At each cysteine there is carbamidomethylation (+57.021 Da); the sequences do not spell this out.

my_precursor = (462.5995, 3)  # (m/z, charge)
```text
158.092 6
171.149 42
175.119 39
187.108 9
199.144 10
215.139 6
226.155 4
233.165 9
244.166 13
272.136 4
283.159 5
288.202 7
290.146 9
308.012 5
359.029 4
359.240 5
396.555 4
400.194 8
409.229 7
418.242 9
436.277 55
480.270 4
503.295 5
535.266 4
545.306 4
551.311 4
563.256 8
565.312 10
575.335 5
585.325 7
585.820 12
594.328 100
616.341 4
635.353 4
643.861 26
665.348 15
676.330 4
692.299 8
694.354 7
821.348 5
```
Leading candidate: VVGSGDKRVEALR (99%)
Modified residues: none | Calculated monoisotopic mass: 1384.7787 Da | Intensity explained: 64% | Bond coverage: 6 of 12 | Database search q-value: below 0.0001 | Protein match: Acetolactate synthase small subunit (ilvN, Q5LQB4) | Location: 119-131 | Order not fixed by the main ion series: G3-D6, K7-E10
Fragment assignments: 158.092 = y1-NH3 | 171.149 = a2 | 175.119 = y1 | 199.144 = b2 | 288.202 = y2 | 359.240 = y3 | 396.555 = y11+++ | 436.277 = y7++ | 585.325 = y11-H2O++ | 585.820 = y11-NH3++ | 594.328 = y11++ | 635.353 = y12-NH3++ | 643.861 = y12++
Likely interfering peptide: DRQYEEFKDR, 3+, precursor 462.55. Ions: 272.136 = b2 | 290.146 = y2 | 400.194 = b3 | 418.242 = y3 | 563.256 = b4 | 565.312 = y4 | 692.299 = b5 | 694.354 = y5

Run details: The study covers Alteromonas macleodii and Ruegeria pomeroyi DSS-3. Recorded for this sample: strain: DSS-3; material: cells; medium: acetate. Peptides were produced with trypsin as the protease. Measured on Orbitrap Fusion.